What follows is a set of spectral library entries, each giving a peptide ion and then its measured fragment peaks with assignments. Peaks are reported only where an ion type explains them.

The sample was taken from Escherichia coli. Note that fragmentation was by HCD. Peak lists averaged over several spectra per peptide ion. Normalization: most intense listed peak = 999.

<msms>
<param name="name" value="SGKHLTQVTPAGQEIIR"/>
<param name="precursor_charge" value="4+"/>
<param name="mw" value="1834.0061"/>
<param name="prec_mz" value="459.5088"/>
<masses>129.067 141.104 158.094 169.098 175.120 186.089 226.120 271.178 288.205 318.181 320.695 376.709 401.290 467.762 476.767 512.322 525.296 530.334 560.813 641.367 658.395 698.387 715.415 752.408 952.528</masses>
<heights>145 193 111 226 862 159 165 139 506 164 168 141 680 440 628 142 182 999 121 253 136 338 328 107 209</heights>
<ion>"int AG" "int PA-CO" "y1-NH3" "int PA" "y1" "int GQ" "int PAG" "y2-NH3" "y2" "b9+++" "y5-H2O++" "b7++" "y3" "b9-H2O++" "b9++" "y4-H2O" "b10++" "y4" "b11++" "y5-NH3" "y5" "y6-NH3" "y6" "b7" "b9"</ion>
</msms>
Chance of being right: 99%

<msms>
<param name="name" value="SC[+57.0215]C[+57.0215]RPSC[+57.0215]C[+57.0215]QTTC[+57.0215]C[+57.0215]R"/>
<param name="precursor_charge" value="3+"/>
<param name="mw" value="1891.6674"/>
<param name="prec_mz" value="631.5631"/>
<masses>101.071 133.043 175.120 185.092 220.076 248.070 282.606 289.097 317.139 335.150 495.181 564.208 596.230 597.240 697.276 743.299 748.288 807.322 808.311 814.307 814.795 823.310 825.339 908.325 968.340 985.367</masses>
<heights>177 755 241 95 207 389 79 104 98 137 322 320 764 213 999 231 206 133 188 137 374 845 338 186 159 176</heights>
<ion>"imm Q" "imm C(cam)" "y1" "int PS" "a2" "b2" "b4++" "int C[+57.0215]Q" "y2-H2O" "y2" "y3" "b4" "y4" "y4 13C" "y5" "y11++" "b6" "y6-H2O" "y6-NH3" "y12-H2O++" "y12-NH3++" "y12++" "y6" "b7" "y7-NH3" "y7"</ion>
</msms>
Chance of being right: 99%